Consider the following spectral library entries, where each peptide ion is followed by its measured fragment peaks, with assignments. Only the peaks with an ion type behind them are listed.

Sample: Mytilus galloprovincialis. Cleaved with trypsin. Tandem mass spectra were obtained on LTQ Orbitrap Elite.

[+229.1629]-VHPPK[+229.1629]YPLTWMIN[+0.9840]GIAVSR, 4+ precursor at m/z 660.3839
    104.053 (48) = immonium M
    110.072 (245) = immonium H
    136.077 (223) = immonium Y
    159.093 (392) = immonium W
    175.120 (107) = y1
    230.172 (999) = whole tag
    242.152 (33) = GIA internal
    245.127 (52) = y2-NH3
    258.147 (26) = AVS internal
    262.153 (39) = y2
    286.142 (58) = IN[+0.9840]G internal
    301.246 (352) = a1
    312.194 (27) = PLT internal
    329.241 (424) = b1
    357.180 (50) = N[+0.9840]GIA internal
    394.248 (65) = b6+++
    432.260 (74) = y4
    438.305 (51) = a2
    466.301 (340) = b2
    602.366 (377) = y6
    695.939 (37) = b8++
    715.436 (52) = PPK[+229.1629]Y internal
    717.393 (426) = y7
    812.475 (30) = y8-H2O
    830.478 (205) = y8
    961.515 (67) = y9
    1152.734 (92) = a6
    1180.729 (144) = b6
    1491.913 (57) = b9
Posterior probability: 99%

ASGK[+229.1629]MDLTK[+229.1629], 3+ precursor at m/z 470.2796
    104.053 (130) = immonium M
    141.065 (89) = b2-H2O
    159.076 (106) = b2
    198.087 (105) = b3-H2O
    230.170 (999) = whole tag
    287.183 (10) = b4++
    359.249 (12) = y1-NH3
    376.275 (469) = y1
    459.312 (38) = y2-H2O
    477.323 (840) = y2
    484.308 (44) = SGK[+229.1629]-H2O internal
    502.318 (450) = SGK[+229.1629] internal
    545.360 (120) = a4
    546.325 (49) = GK[+229.1629]M internal
    572.394 (13) = y3-H2O
    573.355 (178) = b4
    590.407 (341) = y3
    604.331 (38) = K[+229.1629]MD internal
    625.879 (17) = y7++
    633.359 (74) = SGK[+229.1629]M internal
    661.353 (268) = GK[+229.1629]MD internal
    669.397 (15) = y8++
    676.398 (32) = a5
    687.425 (30) = y4-H2O
    704.393 (12) = b5
    705.435 (265) = y4
    819.423 (89) = b6
    836.475 (79) = y5
    1193.727 (27) = y6
Posterior probability: 99%